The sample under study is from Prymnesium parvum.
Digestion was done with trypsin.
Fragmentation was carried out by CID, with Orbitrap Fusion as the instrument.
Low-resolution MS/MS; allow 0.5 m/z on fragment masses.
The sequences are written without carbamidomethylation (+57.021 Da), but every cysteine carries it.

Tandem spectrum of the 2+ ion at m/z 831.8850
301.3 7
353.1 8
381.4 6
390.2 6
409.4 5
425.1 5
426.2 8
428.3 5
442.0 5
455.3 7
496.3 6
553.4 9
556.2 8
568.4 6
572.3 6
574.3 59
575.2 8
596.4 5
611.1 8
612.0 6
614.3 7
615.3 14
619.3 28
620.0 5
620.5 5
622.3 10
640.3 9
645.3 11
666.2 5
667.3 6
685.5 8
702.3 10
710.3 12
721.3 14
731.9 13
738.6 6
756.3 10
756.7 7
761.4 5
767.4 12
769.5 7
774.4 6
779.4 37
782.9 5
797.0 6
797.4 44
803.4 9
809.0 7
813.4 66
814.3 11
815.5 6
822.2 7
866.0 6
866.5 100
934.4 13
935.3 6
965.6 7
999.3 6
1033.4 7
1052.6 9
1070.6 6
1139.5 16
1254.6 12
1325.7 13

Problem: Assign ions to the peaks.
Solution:
mz,ion
866.5,y8
797.4,b8
779.4,b8-H2O
1139.5,y11
1325.7,y13
731.9,y14^2+
1254.6,y12
1052.6,y10
769.5,y7
965.6,y9
496.3,a5

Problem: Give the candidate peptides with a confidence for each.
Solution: ISHADSSVPGSSAYER, confident

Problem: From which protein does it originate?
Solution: alpha-galactosidase (AB1Y20_004529, A0AB34IWG7), residues 120 to 135.